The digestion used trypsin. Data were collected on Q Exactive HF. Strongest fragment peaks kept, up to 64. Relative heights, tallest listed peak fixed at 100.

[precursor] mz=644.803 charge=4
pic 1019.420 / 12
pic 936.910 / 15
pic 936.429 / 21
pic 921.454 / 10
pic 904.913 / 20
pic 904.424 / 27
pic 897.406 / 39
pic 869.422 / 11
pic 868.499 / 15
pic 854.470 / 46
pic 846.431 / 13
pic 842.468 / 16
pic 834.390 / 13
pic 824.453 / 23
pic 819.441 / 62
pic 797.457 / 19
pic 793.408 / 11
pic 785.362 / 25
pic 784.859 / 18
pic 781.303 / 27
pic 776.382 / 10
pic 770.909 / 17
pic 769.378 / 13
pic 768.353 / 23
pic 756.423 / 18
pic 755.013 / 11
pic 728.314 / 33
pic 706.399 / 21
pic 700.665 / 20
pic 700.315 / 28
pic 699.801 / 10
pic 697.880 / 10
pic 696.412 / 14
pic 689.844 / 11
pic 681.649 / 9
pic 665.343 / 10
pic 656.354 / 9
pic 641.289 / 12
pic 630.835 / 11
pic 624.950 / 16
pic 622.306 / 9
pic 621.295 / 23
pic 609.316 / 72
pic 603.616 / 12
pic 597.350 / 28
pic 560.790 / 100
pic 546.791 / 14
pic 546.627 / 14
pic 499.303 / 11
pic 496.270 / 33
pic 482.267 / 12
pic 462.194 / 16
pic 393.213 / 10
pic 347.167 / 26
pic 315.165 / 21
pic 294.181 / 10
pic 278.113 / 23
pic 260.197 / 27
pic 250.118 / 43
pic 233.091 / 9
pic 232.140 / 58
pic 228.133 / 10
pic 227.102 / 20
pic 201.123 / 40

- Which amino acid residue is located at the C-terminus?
  Arginine, symbol R.

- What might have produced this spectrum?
  - SLNYGGIGM[+15.9949]VIGHEITHGFDDN[+0.9840]GR: 99%

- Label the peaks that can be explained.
  - 232.14: y2
- 201.12: b2
- 728.31: y13(2+)
- 700.32: y20(3+)
- 781.30: y7
- 904.42: y17-64(2+)
- 347.17: y3
- 785.36: y14(2+)+i
- 278.11: internal-YGG
- 936.43: y17(2+)
- 315.17: b3
- 784.86: y14(2+)
- 462.19: y4
- 834.39: y15(2+)
- 1019.42: y9
- 228.13: internal-GGI
- 699.80: y12(2+)